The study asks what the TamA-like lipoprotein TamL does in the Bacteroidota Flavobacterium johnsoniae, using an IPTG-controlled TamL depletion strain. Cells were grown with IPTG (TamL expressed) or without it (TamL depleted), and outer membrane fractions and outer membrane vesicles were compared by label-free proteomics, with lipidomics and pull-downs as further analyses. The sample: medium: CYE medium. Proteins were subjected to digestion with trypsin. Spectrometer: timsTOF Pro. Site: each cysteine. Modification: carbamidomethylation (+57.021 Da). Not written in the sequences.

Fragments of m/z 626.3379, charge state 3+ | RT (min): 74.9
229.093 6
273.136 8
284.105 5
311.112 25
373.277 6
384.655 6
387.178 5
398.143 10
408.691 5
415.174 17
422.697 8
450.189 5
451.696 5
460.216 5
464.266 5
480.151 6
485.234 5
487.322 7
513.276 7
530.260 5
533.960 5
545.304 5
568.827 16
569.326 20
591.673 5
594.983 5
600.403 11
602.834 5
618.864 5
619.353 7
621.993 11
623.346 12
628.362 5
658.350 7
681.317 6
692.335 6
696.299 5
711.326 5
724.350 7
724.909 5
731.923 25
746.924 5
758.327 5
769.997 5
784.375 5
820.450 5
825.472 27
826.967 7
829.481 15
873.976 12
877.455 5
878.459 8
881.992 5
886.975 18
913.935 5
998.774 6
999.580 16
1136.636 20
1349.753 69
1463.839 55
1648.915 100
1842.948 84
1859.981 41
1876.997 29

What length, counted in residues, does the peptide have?
The peptide has 16 residues.

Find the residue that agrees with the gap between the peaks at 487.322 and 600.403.
The interval measures 113.081 and matches leucine or isoleucine (L/I), residue mass 113.084.

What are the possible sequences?
NNWLNVHGLNDINLLK
Confidence: 99%

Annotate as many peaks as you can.
229.093 (b2), 373.277 (y3), 387.178 (a3), 398.143 (b3-17), 415.174 (b3), 487.322 (y4), 568.827 (y10^2), 569.326 (y10^2 M+1), 600.403 (y5), 724.350 (b6-17), 731.923 (y13^2), 829.481 (y7), 881.992 (y15^2), 999.580 (y9), 1136.636 (y10), 1349.753 (y12), 1648.915 (y14), 1876.997 (precursor)

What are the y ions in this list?
y3, y4, y5, y7, y9, y10, y12, y13, y14 and y15.

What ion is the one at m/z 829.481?
m/z 829.481 = y7; the last 7 residues (NDINLLK), charge 1+.

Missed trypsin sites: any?
None present.